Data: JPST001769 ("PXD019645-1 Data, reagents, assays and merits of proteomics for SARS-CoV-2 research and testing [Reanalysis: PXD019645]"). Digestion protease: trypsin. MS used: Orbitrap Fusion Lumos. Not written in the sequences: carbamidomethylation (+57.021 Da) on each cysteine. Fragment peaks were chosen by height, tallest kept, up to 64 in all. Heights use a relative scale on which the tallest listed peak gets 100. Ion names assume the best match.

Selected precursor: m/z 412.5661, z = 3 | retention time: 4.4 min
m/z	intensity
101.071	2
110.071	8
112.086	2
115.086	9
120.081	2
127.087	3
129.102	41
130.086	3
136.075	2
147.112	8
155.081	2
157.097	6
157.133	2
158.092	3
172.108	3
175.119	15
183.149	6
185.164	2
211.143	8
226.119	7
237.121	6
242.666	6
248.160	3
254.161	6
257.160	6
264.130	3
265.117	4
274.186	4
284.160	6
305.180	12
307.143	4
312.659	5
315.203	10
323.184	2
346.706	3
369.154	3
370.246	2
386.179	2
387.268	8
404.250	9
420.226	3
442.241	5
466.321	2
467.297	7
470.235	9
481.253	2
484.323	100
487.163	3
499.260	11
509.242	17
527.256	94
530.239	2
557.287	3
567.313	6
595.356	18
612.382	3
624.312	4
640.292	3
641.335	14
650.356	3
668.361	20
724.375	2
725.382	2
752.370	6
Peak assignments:
175.119,y1 +R
274.186,y2 +V
387.268,y3 +L
484.323,y4 +P
242.666,y4++
612.382,y5 +Q
254.161,b2 +RP
470.235,b4 +SE
527.256,b5 +G
264.130,b5++
624.312,b6 +P
312.659,b6++
752.370,b7 +Q
158.092,y1-NH3
257.160,y2-NH3
370.246,y3-NH3
467.297,y4-NH3
595.356,y5-NH3
346.706,y6-NH3++
323.184,b3-H2O
509.242,b5-H2O
442.241,a4
499.260,a5
724.375,a7
127.087,GP-CO internal
155.081,GP internal
183.149,PL-CO internal
211.143,PL internal
226.119,PQ internal
101.071,immonium Q
112.086,immonium R-NH3
Best match: RPSEGPQPLVR
Estimated confidence: high
Monoisotopic mass: 1234.6782 Da; Precursor mass error: -1.4 ppm